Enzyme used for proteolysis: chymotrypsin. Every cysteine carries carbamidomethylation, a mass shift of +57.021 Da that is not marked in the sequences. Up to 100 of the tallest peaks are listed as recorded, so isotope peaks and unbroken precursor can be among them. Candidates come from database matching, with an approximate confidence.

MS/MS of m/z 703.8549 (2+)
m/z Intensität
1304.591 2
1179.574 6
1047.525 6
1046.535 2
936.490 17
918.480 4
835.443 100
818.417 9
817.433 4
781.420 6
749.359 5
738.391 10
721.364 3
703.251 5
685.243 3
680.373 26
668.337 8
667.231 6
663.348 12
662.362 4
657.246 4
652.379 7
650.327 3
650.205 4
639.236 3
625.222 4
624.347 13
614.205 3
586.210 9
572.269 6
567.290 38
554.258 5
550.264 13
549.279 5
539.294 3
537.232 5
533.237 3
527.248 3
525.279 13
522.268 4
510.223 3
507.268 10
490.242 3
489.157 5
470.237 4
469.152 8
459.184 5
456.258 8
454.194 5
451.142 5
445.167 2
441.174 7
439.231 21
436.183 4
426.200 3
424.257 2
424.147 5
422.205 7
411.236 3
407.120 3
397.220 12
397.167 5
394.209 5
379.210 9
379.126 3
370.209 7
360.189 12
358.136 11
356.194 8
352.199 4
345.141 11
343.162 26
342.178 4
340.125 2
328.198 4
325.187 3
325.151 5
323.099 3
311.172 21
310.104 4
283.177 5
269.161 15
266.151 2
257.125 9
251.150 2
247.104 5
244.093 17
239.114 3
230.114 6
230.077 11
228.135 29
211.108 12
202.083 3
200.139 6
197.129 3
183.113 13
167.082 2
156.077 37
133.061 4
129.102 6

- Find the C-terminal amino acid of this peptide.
  Histidine, H.

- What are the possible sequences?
  1. LNDQTPNVQQIH - 99%

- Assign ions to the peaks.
  156.08 y1, 200.14 a2, 202.08 internal-ND-CO, 211.11 b2-NH3, 228.14 b2, 230.08 internal-ND, 230.11 internal-QT, 244.09 internal-DQ, 251.15 y2-H2O, 257.13 internal-QQ, 269.16 y2, 311.17 internal-PNV, 325.15 b3-H2O, 342.18 internal-NVQ, 343.16 b3, 345.14 internal-DQT, 356.19 internal-VQQ, 358.14 internal-NDQ, 370.21 internal-QQI, 379.21 y3-H2O, 397.22 y3, 439.23 internal-PNVQ, 454.19 b4-NH3, 459.18 internal-NDQT, 470.24 internal-NVQQ, 507.27 y4-H2O, 525.28 y4, 554.26 b5-H2O, 567.29 internal-PNVQQ, 572.27 b5, 624.35 y5, 680.37 internal-PNVQQI, 721.36 y6-NH3, 738.39 y6, 818.42 y7-NH3, 835.44 y7, 918.48 y8-H2O, 936.49 y8, 1046.54 y9-H2O, 1047.53 y9-NH3, 1179.57 y10

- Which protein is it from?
  Elongation factor G, mitochondrial (gfm-1, Q9XV52), residues 267 to 278.

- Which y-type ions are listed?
  y1, y2, y3, y4, y5, y6, y7, y8 and y10.

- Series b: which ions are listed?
  b2, b3 and b5.

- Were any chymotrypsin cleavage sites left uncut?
  It contains 1, located after L1.